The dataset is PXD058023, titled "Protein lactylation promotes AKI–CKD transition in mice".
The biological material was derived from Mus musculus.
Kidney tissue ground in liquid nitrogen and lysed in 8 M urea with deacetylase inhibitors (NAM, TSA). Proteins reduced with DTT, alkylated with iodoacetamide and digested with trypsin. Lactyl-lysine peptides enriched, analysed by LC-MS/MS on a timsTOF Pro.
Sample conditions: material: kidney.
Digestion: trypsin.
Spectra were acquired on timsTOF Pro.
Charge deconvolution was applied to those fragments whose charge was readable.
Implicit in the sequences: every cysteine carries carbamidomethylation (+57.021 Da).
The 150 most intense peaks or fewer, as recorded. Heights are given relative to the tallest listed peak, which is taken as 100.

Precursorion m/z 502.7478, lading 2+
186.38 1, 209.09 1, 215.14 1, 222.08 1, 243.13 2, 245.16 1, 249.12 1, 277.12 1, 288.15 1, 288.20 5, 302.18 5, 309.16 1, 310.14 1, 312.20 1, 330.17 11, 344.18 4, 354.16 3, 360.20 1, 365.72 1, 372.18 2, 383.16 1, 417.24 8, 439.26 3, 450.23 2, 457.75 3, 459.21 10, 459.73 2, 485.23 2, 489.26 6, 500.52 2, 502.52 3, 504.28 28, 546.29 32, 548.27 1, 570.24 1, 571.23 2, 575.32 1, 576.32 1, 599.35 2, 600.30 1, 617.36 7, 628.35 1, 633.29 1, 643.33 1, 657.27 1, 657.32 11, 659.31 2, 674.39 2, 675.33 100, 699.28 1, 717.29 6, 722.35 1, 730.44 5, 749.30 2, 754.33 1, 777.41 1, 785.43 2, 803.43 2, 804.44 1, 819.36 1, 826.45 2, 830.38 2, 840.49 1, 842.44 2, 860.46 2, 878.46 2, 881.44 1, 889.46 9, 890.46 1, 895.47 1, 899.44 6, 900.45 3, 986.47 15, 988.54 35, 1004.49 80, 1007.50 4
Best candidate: DK(hib)EEEIR, probability 0.85
Modified residues: hydroxyisobutyrylation on K2 | Molecular formula: C41H69N11O18 | Theoretical neutral mass: 1003.4822 Da | Explained intensity: 61% | Backbone bonds with an ion: 6 of 6 | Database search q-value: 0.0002 | Taxon: Mus musculus
Fragment annotation: {"215.14": "internal EI-28", "243.13": "internal EI", "288.20": "y2", "330.17": "b2", "344.18": "internal K(hib)E", "354.16": "internal EEI-18", "372.18": "internal EEI", "417.24": "y3", "459.21": "b3", "546.29": "y4", "570.24": "b4-18", "657.32": "y5-18", "675.33": "y5", "699.28": "b5-18", "717.29": "b5", "830.38": "b6", "889.46": "y6", "890.46": "y6 iso1", "1004.49": "p"}